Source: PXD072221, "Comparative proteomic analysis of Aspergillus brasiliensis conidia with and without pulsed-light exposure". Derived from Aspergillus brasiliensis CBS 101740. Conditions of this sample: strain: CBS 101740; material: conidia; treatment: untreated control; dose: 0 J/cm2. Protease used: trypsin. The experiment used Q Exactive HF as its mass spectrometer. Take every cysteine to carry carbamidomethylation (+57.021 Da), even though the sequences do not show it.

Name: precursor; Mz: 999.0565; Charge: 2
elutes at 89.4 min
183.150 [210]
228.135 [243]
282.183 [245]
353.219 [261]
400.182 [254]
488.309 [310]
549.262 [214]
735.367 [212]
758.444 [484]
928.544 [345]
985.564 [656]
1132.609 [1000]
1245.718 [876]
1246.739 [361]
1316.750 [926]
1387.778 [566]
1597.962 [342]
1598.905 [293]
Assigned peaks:
  228.135 int. LN
  282.183 int. PLA
  353.219 int. PLAA
  400.182 b4
  488.309 y4
  735.367 b8-NH3
  758.444 y7
  928.544 y9
  985.564 y10
  1245.718 y12
  1316.750 y13
  1387.778 y14
  1597.962 y16
Top candidate: GDLNPLAALFGGIAAQEVLK (90%)
PTMs: none
Molecular formula: C91H149N23O27
Precursor error: -0.4 ppm
Share of listed intensity explained: 73%
Cleavages seen: 8 of 19
From protein: Glutathione S-transferase omega-like 2 (ASPBRDRAFT_59296, A0A1L9U5A7)
Observed mass: 1996.098 Da